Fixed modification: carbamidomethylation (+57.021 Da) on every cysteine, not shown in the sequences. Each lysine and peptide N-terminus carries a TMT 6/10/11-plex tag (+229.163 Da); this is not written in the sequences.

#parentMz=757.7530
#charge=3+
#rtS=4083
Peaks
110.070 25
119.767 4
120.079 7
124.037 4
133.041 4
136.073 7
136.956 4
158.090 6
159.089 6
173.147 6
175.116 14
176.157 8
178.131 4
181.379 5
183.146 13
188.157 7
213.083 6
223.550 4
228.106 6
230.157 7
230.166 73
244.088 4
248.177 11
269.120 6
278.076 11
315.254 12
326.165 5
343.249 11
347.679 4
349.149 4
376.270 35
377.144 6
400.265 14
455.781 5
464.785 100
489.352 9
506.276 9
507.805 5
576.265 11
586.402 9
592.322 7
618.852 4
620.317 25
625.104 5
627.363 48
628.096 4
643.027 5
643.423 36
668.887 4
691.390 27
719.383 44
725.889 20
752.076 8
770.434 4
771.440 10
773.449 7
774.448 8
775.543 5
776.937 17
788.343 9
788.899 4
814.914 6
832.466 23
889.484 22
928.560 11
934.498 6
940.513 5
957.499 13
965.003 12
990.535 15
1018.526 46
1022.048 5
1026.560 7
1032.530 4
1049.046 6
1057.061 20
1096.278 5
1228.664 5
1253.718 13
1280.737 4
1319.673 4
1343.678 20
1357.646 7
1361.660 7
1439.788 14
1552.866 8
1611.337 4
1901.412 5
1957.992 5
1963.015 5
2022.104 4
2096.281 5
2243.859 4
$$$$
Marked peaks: 376.270: y1 +K, 489.352: y2 +I, 586.402: y3 +P, 643.423: y4 +G, 400.265: y5^2 +R, 928.560: y6 +E, 464.785: y6^2, 1253.718: y9 +PID, 627.363: y9^2, 1439.788: y11 +GE, 1552.866: y12 +I, 776.937: y12^2, 965.003: y15^2 +M[+31.9898]NV, 343.249: b1 +I, 506.276: b2 +M[+31.9898], 620.317: b3 +N, 719.383: b4 +V, 832.466: b5 +I, 889.484: b6 +G, 1018.526: b7 +E, 1228.664: b9 +PI, 1343.678: b10 +D, 814.914: b12^2 +ER, 455.781: y6-H2O^2, 1026.560: y7-NH3, 618.852: y9-NH3^2, 315.254: a1, 592.322: a3, 691.390: a4, 990.535: a7, 752.076: precursor-NH3^3, 278.076: internal M[+31.9898]N, 326.165: internal PID, 377.144: internal M[+31.9898]NV, 230.166: tag ion
Ranked matches: {"IM[+31.9898]NVIGEPIDERGPIK": "90%"}
PTMs: dioxidation on M2 | Molecular formula: C94[13C]8H173N23[15N]2O30S | Theoretical neutral mass: 2270.2710 Da | Precursor mass error: -14.9 ppm | Share of listed intensity explained: 64% | Source protein: ATP synthase F(1) complex catalytic subunit beta, mitochondrial (Atp5f1b, P56480) | Precursor neutral mass: 2270.237 Da

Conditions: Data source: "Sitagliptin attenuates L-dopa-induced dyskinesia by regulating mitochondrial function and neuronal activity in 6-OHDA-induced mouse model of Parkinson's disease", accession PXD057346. The sample was prepared from Mus musculus. Recorded for this sample: run type: fraction series; material: striatum; mixed conditions: vehicle + L-dopa and sitagliptin + L-dopa; fraction: fraction 01. The protein sample was treated with trypsin for digestion. The instrument was Orbitrap Exploris 240, and the fragmentation method was HCD.